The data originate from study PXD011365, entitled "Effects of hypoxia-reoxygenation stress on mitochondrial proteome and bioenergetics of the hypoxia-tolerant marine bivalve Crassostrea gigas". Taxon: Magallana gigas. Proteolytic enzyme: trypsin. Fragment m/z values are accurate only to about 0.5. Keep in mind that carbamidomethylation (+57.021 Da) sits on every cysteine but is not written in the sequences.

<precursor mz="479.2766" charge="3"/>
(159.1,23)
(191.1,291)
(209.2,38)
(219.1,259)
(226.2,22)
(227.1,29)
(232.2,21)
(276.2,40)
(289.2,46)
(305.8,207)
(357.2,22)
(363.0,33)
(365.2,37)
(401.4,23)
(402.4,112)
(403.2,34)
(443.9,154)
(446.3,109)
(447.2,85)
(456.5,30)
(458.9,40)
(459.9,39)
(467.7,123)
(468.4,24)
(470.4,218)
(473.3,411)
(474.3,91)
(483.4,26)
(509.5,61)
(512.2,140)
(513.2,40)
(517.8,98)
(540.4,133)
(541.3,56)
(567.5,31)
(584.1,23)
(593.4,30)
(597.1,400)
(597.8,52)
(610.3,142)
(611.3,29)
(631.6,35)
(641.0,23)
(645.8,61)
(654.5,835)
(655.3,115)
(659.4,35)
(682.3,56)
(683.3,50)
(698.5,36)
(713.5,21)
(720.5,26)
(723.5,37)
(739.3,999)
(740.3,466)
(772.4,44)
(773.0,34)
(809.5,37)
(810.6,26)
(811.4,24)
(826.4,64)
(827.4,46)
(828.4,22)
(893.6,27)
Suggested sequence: KDLWGLIHAINR
Assignment confidence: very strong
Chemical formula: C66H106N20O16 | Precursor mass error: -1.1 ppm | Bond coverage: 9 of 11 | Neutral mass: 1434.808 Da | Order not fixed by the main ion series: G5-L6, N11-R12
Matched peaks: 159.1 Imm-W | 227.1 b2-NH3 | 289.2 y2 | 305.8 y5++ | 402.4 y3 | 403.2 y3 iso1 | 473.3 y4 | 474.3 y4 iso1 | 517.8 b9++ | 540.4 y9++ | 597.1 y10++ | 610.3 y5 | 611.3 y5 iso1 | 654.5 y11++ | 713.5 b6 | 723.5 y6 | 826.4 b7 | 893.6 y8